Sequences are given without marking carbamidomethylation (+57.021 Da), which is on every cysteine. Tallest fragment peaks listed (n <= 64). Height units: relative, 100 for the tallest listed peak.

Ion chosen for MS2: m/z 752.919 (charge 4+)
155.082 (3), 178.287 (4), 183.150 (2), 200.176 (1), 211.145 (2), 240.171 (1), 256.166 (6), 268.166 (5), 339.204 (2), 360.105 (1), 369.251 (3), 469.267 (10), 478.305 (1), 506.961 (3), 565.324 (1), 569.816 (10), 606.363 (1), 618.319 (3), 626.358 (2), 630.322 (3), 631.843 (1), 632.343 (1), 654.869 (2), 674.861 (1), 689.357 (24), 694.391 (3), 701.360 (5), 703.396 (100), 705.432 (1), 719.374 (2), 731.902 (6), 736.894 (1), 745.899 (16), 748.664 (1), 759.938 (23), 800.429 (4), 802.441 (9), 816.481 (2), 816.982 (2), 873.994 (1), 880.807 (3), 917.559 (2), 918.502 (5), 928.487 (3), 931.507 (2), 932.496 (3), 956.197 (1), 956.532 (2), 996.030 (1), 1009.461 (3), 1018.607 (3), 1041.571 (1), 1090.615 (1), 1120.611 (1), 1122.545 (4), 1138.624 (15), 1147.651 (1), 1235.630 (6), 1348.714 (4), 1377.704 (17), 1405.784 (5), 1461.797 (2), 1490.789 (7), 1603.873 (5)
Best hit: AAIINALHLTEDDILPGLPIQVATTGHSK 0.99
Molecular formula: C134H222N36O42; Calculated monoisotopic mass: 3007.6342 Da; Explained intensity: 89%; Backbone bonds with an ion: 18 of 28; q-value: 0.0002; Protein's organism: Escherichia coli; Neutral mass: 3007.647 Da; Stretches of unproven order: N5-L9, T24-K29
Peaks accounted for: 630.322 [y6], 701.360 [y7], 800.429 [y8], 928.487 [y9], 1041.571 [y10], 1138.624 [y11], 569.816 [y11++], 626.358 [y12++], 654.869 [y13++], 1405.784 [y14], 703.396 [y14++], 469.267 [y14+++], 759.938 [y15++], 506.961 [y15+++], 816.481 [y16++], 873.994 [y17++], 931.507 [y18++], 996.030 [y19++], 880.807 [y25+++], 918.502 [y26+++], 956.197 [y27+++], 256.166 [b3], 369.251 [b4], 917.559 [b9], 1018.607 [b10], 1147.651 [b11], 631.843 [b12++], 1377.704 [b13], 689.357 [b13++], 1490.789 [b14], 745.899 [b14++], 1603.873 [b15], 802.441 [b15++], 1120.611 [y11-H2O], 694.391 [y14-H2O++], 565.324 [b11-H2O++], 736.894 [b14-H2O++], 748.664 [parent-NH3++++], 155.082 [int. PG], 183.150 [int. LP-CO], 211.145 [int. LP], 268.166 [int. LPG], 339.204 [int. PIQ], 360.105 [int. EDD], 478.305 [int. PGLPI], 606.363 [int. PGLPIQ], 632.343 [b12++ iso1], 816.982 [y16++ iso1], 956.532 [y27+++ iso1]

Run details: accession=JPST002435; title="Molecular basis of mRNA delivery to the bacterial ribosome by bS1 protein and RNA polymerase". Species: Escherichia coli. Recorded for this sample: fraction: peptide SEC fraction 6. The proteins were cleaved with trypsin. The spectra come from Orbitrap Fusion Lumos, and fragmentation was by HCD.